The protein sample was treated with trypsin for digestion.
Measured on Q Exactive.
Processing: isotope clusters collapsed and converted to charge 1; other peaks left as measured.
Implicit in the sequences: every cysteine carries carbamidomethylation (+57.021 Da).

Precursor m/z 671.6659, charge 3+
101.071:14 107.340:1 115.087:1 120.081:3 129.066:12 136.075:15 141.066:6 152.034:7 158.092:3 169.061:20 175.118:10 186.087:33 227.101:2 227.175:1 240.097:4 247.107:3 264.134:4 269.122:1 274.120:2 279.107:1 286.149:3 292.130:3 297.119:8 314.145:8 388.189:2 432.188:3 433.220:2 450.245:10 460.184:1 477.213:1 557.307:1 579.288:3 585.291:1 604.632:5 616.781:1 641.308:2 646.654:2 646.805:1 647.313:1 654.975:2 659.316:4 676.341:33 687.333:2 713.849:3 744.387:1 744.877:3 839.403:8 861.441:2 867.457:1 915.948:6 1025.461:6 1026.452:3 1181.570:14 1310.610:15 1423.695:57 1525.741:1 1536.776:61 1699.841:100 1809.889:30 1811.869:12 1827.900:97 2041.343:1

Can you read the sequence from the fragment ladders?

The precursor ion at m/z 671.6659 carries charge 3+, so its neutral mass is 2011.976 Da.

Starting from water plus a proton (19.018), the y series reads from the C-terminus:
y1 175.118: +156.100 = R
y3 450.245: +275.127 = a gap (could be F + Q, or K + M(+15.99), in either order)
y4 579.288: +129.043 = E
y5 676.341: +97.053 = P
y6 839.403: +163.062 = Y
y8 1025.461: +186.058 = a gap (could be A + D, or E + G, in either order)
y9 1181.570: +156.109 = R
y10 1310.610: +129.040 = E
y11 1423.695: +113.085 = L/I
y12 1536.776: +113.081 = L/I
y13 1699.841: +163.065 = Y
y14 1827.900: +128.059 = Q
MH+ minus the last y ion: 185.08 = a gap (could be A + N, or G + Q, in either order)

Reading from the N-terminal end, the b series starts at a proton (1.007):
b2 186.087: +185.080 = a gap (could be A + N, or G + Q, in either order)
b3 314.145: +128.058 = Q
b4 477.213: +163.068 = Y

The steps fix [gap 185.080]QYLLER[gap 186.058]YPE[gap 275.127]R, where a mass stands for residues that they leave open. Any L could be I.

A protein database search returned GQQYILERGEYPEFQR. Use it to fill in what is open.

185.080 Da is GQ, whose residues add up to 185.080.
186.058 Da is GE, whose residues add up to 186.064.
275.127 Da is FQ, whose residues add up to 275.127.
Total: 2011.975 Da calculated, 2011.976 Da from the precursor.

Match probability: 99%
Peak labels:
1699.84 y13
1827.90 y14
1536.78 y12
1423.70 y11
186.09 b2
676.34 y5
1809.89 y14-H2O
169.06 b2-NH3
1310.61 y10
136.08 Imm-Y
1181.57 y9
101.07 Imm-Q
450.25 y3
175.12 y1
839.40 y6
314.15 b3
297.12 b3-NH3
1025.46 y8
659.32 y5-NH3
264.13 int(QY-CO)
579.29 y4
120.08 Imm-F
158.09 a2
292.13 int(QY)
286.15 a3
227.10 int(PE)
433.22 y3-NH3
477.21 b4
647.31 y10-H2O++ M+1
646.81 y10-H2O++
460.18 b4-NH3
227.18 int(IL)